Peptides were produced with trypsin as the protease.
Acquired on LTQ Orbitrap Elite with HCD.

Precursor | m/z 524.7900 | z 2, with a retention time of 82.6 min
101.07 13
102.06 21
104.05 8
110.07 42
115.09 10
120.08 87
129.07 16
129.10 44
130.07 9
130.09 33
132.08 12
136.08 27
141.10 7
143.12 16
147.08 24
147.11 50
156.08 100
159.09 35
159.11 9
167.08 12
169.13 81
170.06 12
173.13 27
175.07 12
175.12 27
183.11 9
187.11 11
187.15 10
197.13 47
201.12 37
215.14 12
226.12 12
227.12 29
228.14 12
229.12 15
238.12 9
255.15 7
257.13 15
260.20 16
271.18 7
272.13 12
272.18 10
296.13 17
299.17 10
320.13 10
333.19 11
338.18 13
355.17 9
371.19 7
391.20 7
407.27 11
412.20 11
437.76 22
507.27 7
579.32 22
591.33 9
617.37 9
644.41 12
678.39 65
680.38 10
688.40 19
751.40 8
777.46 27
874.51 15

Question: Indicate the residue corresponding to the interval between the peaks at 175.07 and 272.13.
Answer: Spacing 97.06 -> proline (P), residue mass 97.05.

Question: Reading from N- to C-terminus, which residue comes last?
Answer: The residue is lysine (K).

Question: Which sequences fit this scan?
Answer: SSPVVGDFLK - 99%

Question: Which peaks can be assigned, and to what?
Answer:
mz,ion
120.08,imm. F
129.10,y1-H2O
130.09,y1-NH3
147.08,a2
147.11,y1
175.07,b2
260.20,y2
272.13,b3
320.13,GDF internal
371.19,b4
407.27,y3
437.76,y8++
579.32,y5
678.39,y6
777.46,y7
874.51,y8

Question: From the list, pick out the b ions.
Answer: b2, b3 and b4.

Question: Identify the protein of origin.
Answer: Uncharacterized protein (SAP190, A0A1D8PR81), residues 562 to 571.

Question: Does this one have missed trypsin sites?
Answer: Zero missed sites.

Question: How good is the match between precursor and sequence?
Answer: Calculation gives m/z 524.7873, hence an error of +5.1 ppm.